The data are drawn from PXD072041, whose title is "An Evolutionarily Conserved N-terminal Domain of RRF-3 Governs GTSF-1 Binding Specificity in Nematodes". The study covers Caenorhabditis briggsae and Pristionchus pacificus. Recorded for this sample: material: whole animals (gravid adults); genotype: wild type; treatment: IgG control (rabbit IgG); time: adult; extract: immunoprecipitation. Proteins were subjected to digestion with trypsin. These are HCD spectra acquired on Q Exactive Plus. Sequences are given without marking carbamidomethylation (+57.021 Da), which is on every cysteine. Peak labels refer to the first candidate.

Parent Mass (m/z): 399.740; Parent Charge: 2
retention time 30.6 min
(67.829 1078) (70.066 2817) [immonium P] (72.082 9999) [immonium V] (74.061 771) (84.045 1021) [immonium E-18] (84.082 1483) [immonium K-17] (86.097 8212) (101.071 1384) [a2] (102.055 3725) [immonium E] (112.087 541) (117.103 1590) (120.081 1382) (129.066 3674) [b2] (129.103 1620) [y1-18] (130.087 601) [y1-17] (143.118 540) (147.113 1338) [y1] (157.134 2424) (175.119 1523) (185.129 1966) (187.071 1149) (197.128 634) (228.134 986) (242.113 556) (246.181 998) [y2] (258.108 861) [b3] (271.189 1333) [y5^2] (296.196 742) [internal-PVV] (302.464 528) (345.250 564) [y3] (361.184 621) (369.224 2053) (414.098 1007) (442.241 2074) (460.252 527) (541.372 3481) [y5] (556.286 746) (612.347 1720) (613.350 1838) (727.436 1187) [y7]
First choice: AGEPVVVK (0.99)
Mods: none
Molecular formula: C36H63N9O11
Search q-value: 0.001
Protein match: non-specific serine/threonine protein kinase (WBGene00101247, A0A2A6BY02)
Location: 1669-1676
Measured neutral mass: 797.465 Da
Order taken from the database: P4-V5